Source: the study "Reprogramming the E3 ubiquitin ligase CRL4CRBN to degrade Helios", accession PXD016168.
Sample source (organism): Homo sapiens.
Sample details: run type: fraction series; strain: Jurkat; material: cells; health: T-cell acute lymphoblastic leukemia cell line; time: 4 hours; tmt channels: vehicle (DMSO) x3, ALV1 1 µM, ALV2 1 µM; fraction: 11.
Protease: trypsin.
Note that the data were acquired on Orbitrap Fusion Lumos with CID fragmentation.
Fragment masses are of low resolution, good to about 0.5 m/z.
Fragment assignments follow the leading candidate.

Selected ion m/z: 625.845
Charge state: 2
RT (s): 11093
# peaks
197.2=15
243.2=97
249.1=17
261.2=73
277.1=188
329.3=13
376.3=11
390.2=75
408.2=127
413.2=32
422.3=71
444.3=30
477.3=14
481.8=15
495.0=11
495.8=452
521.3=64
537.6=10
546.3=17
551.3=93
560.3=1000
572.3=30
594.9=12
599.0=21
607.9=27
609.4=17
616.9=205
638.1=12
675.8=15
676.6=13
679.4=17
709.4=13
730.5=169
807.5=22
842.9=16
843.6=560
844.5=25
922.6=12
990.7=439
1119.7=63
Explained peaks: 261.2 [y2], 408.2 [y3], 521.3 [y4], 807.5 [y7], 329.3 [b1], 444.3 [b2], 572.3 [b3], 730.5 [b5], 843.6 [b6], 990.7 [b7], 1119.7 [b8], 243.2 [y2-H2O], 390.2 [y3-H2O], 616.9 [prec-H2O^2], 844.5 [b6 isotope]
Candidate peptides:
1) [TMT6plex]-VDQGTLFEL (0.99)
Elemental formula: C54[13C]4H92N11[15N]O18
Calculated mass: 1249.6757 Da
Matched intensity: 48%
Bond coverage: 7 of 8
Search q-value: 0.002
Source protein: S-phase kinase-associated protein 1 (SKP1, P63208)
Location: 95-103
Taxon: Homo sapiens
Precursor neutral mass: 1249.675 Da
Cleavage: one end was not made by the enzyme
Order not fixed by the main ion series: G4-T5